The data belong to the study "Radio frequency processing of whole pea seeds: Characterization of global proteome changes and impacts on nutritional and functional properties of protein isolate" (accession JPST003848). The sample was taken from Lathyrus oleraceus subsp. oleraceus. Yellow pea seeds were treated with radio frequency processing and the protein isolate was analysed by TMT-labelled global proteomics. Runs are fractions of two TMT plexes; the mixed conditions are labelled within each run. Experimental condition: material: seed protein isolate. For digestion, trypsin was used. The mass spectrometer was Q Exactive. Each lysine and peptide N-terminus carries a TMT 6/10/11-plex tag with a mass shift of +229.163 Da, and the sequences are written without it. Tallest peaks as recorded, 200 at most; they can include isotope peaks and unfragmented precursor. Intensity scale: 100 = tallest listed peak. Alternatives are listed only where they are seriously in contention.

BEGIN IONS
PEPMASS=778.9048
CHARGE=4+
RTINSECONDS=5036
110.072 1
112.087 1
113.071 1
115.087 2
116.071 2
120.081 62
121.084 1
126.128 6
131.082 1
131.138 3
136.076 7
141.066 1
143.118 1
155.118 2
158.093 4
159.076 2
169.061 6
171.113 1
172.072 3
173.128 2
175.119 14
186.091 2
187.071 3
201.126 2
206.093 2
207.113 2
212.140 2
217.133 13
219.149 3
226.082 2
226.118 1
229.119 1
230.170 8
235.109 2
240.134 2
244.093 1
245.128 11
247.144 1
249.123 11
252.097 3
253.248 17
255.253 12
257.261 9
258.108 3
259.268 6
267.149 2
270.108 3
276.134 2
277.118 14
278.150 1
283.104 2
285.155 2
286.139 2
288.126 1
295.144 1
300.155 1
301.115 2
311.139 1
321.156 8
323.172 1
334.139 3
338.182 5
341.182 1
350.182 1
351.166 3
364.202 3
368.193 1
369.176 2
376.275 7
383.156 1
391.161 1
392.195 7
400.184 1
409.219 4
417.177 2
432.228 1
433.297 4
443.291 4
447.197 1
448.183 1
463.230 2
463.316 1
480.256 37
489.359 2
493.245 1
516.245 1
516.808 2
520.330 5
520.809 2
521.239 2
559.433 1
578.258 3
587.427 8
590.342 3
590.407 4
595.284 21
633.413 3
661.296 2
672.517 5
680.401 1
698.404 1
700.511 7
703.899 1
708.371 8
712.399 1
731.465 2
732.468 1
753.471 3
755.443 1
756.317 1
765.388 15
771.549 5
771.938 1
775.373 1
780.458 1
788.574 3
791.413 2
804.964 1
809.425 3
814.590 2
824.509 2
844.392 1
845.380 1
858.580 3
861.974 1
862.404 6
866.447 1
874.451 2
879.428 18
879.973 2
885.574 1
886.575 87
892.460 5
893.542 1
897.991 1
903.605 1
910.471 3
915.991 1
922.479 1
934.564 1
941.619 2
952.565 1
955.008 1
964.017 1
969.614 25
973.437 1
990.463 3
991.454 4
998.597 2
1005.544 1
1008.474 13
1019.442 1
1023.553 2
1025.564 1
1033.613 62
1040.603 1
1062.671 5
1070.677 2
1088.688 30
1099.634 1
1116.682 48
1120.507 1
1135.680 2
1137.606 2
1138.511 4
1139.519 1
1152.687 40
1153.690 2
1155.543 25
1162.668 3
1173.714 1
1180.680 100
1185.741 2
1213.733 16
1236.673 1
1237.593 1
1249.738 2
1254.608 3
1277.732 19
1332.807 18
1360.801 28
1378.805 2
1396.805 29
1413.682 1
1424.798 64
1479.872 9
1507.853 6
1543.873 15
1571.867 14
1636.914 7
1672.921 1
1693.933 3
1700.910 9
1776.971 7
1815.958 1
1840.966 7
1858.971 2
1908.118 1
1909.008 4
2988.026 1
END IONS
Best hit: KIADM[Oxidation]FPFFEGTVFENGIDAAYR
Certainty: high
Could also be: none found
Modified residues: oxidation on M5; Elemental formula: C139[13C]8H216N30[15N]2O40S; Monoisotopic mass: 3111.5781 Da; Precursor mass error: +3.8 ppm; Explained intensity: 77%; Bond coverage: 21 of 22; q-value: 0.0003; Precursor neutral mass: 3111.590 Da
Peak labels: y1 at 175.119 | y2 at 338.182 | y3 at 409.219 | y4 at 480.256 | y5 at 595.284 | y6 at 708.371 | y7 at 765.388 | y8 at 879.428 | y9 at 1008.474 | y10 at 1155.543 | y11 at 1254.608 | b1 at 587.427 | b2 at 700.511 | b3 at 771.549 | b4 at 886.575 | b5 at 1033.613 | b6 at 1180.680 | b7 at 1277.732 | b8 at 1424.798 | b9 at 1571.867 | b10 at 1700.910 | b12 at 1858.971 | y1-NH3 at 158.093 | y2-NH3 at 321.156 | y3-NH3 at 392.195 | y4-NH3 at 463.230 | y5-NH3 at 578.258 | y8-NH3 at 862.404 | y9-H2O at 990.463 | y9-NH3 at 991.454 | y10-NH3 at 1138.511 | y11-NH3 at 1237.593 | b5-CH4SO at 969.614 | b6-CH4SO at 1116.682 | b6-H2O at 1162.668 | b7-CH4SO at 1213.733 | b8-CH4SO at 1360.801 | b8-H2O++ at 703.899 | b10-CH4SO at 1636.914 | b11-CH4SO at 1693.933 | b12-H2O at 1840.966 | a1 at 559.433 | a2 at 672.517 | a4 at 858.580 | a6 at 1152.687 | a7 at 1249.738 | a8 at 1396.805 | a9 at 1543.873 | a10 at 1672.921 | int. GT-CO at 131.082 | int. GT-H2O at 141.066 | int. GI-CO at 143.118 | int. GT at 159.076 | int. GI at 171.113 | int. NG at 172.072 | int. AD at 187.071 | int. AY-CO at 207.113 | int. FP-CO at 217.133 | int. VF-CO at 219.149 | int. EN-H2O at 226.082 | int. ID at 229.119 | int. AY at 235.109 | int. EN at 244.093 | int. FP at 245.128 | int. VF at 247.144 | int. FE-CO at 249.123 | int. DAA at 258.108 | int. FF-CO at 267.149 | int. FE at 277.118 | int. ENG-H2O at 283.104 | int. NGI at 285.155 | int. GID at 286.139 | int. FF at 295.144 | int. IAD at 300.155 | int. ENG at 301.115 | int. FEG at 334.139 | int. FEN at 391.161 | int. NGID at 400.184 | int. FENG at 448.183 | int. PFFE at 521.239 | R-NH3 immonium at 112.087 | F immonium at 120.081 | Y immonium at 136.076 | cleaved tag at 230.170 | reporter at 126.128 | reporter at 131.138 | F immonium 13C at 121.084 | y10-NH3 13C at 1139.519 | a6 13C at 1153.690